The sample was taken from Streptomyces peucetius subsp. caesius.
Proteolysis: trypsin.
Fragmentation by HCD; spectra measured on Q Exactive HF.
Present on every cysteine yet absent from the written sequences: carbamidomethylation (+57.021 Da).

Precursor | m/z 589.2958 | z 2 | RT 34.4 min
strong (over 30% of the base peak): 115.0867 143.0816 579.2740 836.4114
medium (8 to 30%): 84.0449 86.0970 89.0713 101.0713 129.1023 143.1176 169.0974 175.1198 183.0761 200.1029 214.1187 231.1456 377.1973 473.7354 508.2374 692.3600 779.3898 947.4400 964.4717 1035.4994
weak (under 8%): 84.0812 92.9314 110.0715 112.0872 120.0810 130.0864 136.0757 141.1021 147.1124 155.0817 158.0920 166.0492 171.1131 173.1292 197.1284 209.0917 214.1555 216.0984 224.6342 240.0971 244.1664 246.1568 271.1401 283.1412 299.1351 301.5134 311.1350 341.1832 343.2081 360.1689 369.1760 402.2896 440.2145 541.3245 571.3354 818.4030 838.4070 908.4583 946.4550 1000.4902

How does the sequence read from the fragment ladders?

Precursor m/z = 589.2958, charge = 2+, neutral mass = 1176.577 Da.

y ladder, starting at 19.018 for water plus a proton, read from the C-terminus:
y1 175.1198: +156.1020 = R
y2 246.1568: +71.0370 = A
y3 377.1973: +131.0405 = M
y4 508.2374: +131.0401 = M
y5 579.2740: +71.0366 = A
y6 692.3600: +113.0860 = L/I
y7 779.3898: +87.0298 = S
y8 836.4114: +57.0216 = G
y9 964.4717: +128.0603 = Q
y10 1035.4994: +71.0277 = A
How far from the last y ion to MH+? 142.08 = maybe A + A

b series, N-terminal end first, starting from the mass of a proton (1.007):
b2 143.0816: +142.0743 = maybe A + A
b3 214.1187: +71.0371 = A

The steps fix {142.0743}AQGSLAMMAR, where a mass stands for residues that they leave open. L stands for leucine or isoleucine, which have the same mass.

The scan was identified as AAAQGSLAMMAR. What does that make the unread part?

- AA: calculated 142.074, observed 142.0743
Whole peptide: calculated 1176.574 Da, measured 1176.577.

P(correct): 0.99
Fragment assignments: 84.0449 [imm(Q-NH3)], 86.0970 [imm(L/I)], 101.0713 [imm(Q)], 112.0872 [imm(R-NH3)], 115.0867 [a2], 143.0816 [b2], 158.0920 [y1-NH3], 175.1198 [y1], 200.1029 [int AQ], 214.1187 [b3], 246.1568 [y2], 271.1401 [int AAQ], 360.1689 [y3-NH3], 377.1973 [y3], 473.7354 [y9-H2O++], 508.2374 [y4], 579.2740 [y5], 692.3600 [y6], 779.3898 [y7], 818.4030 [y8-H2O], 836.4114 [y8], 946.4550 [y9-H2O], 947.4400 [y9-NH3], 964.4717 [y9], 1035.4994 [y10]